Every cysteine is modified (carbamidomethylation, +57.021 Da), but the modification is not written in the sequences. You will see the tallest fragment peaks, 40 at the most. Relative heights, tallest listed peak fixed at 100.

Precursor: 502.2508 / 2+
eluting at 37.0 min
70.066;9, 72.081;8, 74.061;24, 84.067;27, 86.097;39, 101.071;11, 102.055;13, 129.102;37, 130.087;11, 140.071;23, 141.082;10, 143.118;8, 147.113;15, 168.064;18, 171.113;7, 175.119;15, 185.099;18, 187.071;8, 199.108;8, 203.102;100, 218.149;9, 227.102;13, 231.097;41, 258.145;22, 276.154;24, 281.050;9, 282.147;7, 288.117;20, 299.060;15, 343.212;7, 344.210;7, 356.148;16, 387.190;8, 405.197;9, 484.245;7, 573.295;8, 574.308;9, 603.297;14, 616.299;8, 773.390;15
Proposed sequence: TEGLTPEEK
Match confidence: 99%
Formula: C42H70N10O18
Mass error: +0.1 ppm
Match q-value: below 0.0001
Protein: UPF0291 protein SPD_1303 (SPD_1303, Q04JM9)
Protein positions: 18-26
Organism: Streptococcus pneumoniae
Precursor neutral mass: 1002.487 Da
Residues whose order the peaks leave open: T1-E2, T5-P6
Ion assignments:
  147.113 y1
  276.154 y2
  405.197 y3
  603.297 y5
  231.097 b2
  288.117 b3
  129.102 y1-18
  130.087 y1-17
  258.145 y2-18
  387.190 y3-18
  74.061 a1
  203.102 a2
  143.118 int(GL-28)
  171.113 int(GL)
  187.071 int(EG)
  199.108 int(TP)
  227.102 int(PE)
  70.066 imm P
  86.097 imm L/I
  102.055 imm E

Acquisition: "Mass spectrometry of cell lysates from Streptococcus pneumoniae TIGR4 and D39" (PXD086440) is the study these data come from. The study covers Streptococcus pneumoniae TIGR4 and Streptococcus pneumoniae D39. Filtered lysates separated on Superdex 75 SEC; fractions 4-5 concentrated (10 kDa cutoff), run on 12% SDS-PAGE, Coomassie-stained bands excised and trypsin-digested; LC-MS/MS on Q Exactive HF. Conditions of this sample: strain: D39; genotype: wild type; material: cell lysate; extract: size-exclusion fractions 4-5, >10 kDa, SDS-PAGE band. For digestion, trypsin was used. Instrument of acquisition: Q Exactive HF.